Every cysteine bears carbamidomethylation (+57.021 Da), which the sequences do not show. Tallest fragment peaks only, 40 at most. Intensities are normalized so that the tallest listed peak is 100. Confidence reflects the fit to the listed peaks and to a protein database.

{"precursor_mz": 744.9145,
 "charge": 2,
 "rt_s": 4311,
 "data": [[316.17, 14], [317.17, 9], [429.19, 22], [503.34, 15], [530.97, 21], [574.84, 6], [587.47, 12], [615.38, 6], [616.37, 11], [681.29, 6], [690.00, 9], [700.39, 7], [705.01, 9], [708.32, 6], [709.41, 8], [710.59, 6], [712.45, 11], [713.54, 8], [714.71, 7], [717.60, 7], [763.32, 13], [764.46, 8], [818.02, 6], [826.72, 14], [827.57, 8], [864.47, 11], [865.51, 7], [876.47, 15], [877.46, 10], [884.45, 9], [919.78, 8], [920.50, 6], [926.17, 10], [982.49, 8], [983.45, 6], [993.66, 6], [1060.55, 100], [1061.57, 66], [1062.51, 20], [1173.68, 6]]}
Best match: SVELPVTFLWAAR (confidence 0.99)
Mods: none
Elemental formula: C71H109N17O18
Matched intensity: 62%
Cleavages seen: 7 of 12
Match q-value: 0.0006
Residues the ladder does not order: S1-E3, P5-V6, A11-R13
Assignments: 317.17 y3, 503.34 y4, 616.37 y5, 763.32 y6, 864.47 y7, 1060.55 y9, 530.97 y9(2+), 1173.68 y10, 587.47 y10(2+), 316.17 b3, 429.19 b4, 708.32 b7-H2O, 709.41 b7-NH3, 764.46 y6 M+1, 865.51 y7 M+1, 1061.57 y9 M+1

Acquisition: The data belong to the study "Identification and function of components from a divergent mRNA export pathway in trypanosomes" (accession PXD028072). Species sampled: Trypanosoma cruzi Dm28c. The sample: strain: Dm28c; treatment: pull-down bait TcSub2. The sample was digested using trypsin. Acquisition was done on LTQ Orbitrap XL ETD. Fragment masses are of low resolution, good to about 0.5 m/z.